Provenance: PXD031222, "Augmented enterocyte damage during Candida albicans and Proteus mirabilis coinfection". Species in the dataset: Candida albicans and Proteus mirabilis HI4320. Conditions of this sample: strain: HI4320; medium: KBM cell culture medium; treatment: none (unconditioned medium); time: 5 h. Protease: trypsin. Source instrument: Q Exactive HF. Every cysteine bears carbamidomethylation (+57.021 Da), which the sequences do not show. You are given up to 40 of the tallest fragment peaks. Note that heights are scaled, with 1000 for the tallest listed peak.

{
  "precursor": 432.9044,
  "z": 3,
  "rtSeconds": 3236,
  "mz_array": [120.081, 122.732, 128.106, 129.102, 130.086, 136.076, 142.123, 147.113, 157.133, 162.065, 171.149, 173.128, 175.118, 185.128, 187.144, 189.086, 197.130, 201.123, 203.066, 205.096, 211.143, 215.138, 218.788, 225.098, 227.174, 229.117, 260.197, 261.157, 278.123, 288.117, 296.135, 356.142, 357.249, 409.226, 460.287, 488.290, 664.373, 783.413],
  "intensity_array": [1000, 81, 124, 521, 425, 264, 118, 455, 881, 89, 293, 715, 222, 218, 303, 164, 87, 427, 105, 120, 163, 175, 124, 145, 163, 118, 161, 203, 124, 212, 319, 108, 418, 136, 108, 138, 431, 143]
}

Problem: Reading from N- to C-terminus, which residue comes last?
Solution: The residue is lysine (K).

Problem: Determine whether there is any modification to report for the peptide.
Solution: None.

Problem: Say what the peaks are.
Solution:
157.13	a2
129.10	y1-H2O
147.11	y1
130.09	y1-NH3
357.25	y3
296.14	internal ASH
185.13	b2
288.12	internal ADT
260.20	y2
783.41	y7
488.29	y4
278.12	internal ASH-H2O

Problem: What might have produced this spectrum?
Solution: LADTIASHMPLK, very high

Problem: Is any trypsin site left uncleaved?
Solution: Missed sites: 0.

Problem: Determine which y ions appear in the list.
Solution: y1, y2, y3, y4 and y7.

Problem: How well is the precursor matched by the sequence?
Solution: Calculated m/z: 432.9042; error: +0.5 ppm.